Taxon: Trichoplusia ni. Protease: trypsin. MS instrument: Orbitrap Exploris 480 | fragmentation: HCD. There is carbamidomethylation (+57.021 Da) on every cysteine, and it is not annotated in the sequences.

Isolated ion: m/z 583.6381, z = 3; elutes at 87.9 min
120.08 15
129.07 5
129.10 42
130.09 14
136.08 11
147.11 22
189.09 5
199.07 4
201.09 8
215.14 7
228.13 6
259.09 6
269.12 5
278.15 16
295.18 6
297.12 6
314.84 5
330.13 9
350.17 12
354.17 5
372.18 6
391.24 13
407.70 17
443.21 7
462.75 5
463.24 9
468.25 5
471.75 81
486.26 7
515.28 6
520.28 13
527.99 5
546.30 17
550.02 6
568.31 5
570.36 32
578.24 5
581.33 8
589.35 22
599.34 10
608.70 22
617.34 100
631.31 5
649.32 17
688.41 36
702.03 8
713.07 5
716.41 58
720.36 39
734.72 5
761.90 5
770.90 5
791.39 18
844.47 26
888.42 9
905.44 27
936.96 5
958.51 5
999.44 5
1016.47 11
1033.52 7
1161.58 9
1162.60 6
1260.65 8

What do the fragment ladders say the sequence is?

Charge 3+ and m/z 583.6381 put the neutral mass of the precursor at 1747.892 Da.

y ladder, read from the C-terminal end, beginning with water plus a proton (19.018):
y1 147.11: +128.09 = K
y2 278.15: +131.04 = M
y3 391.24: +113.09 = L/I
y4 520.28: +129.04 = E
y5 649.32: +129.04 = E
y6 720.36: +71.04 = A
y7 791.39: +71.03 = A
y8 905.44: +114.05 = N
Last y -> MH+ (whole peptide): 843.46 = a gap (residues unknown)

b series from the N-terminal end, starting value H+ (1.007):
b? 546.30: +545.29 = a gap (residues unknown)
b? 617.34: +71.04 = A
b? 716.41: +99.07 = V
b? 844.47: +128.06 = Q
b? 958.51: +114.04 = N

Result: [gap 545.29]AVQNAAEELMK, incomplete where a mass is shown. L is written for L/I.

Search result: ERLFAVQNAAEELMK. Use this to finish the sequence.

545.29 Da is ERLF, whose residues add up to 545.296.
Peptide mass: 1747.893 Da (calculated).

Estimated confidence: 99%
What each peak is: 147.11 is y1 | 278.15 is y2 | 391.24 is y3 | 520.28 is y4 | 649.32 is y5 | 720.36 is y6 | 791.39 is y7 | 905.44 is y8 | 546.30 is b4 | 617.34 is b5 | 716.41 is b6 | 844.47 is b7 | 958.51 is b8 | 515.28 is b9^2 | 129.10 is y1-H2O | 130.09 is y1-NH3 | 631.31 is y5-H2O | 888.42 is y8-NH3 | 1016.47 is y9-NH3 | 269.12 is b2-NH3 | 589.35 is a5 | 688.41 is a6 | 201.09 is internal AE | 228.13 is internal VQ | 259.09 is internal EE | 330.13 is internal AEE | 354.17 is internal EEL-H2O | 372.18 is internal EEL | 443.21 is internal AEEL | 120.08 is immonium F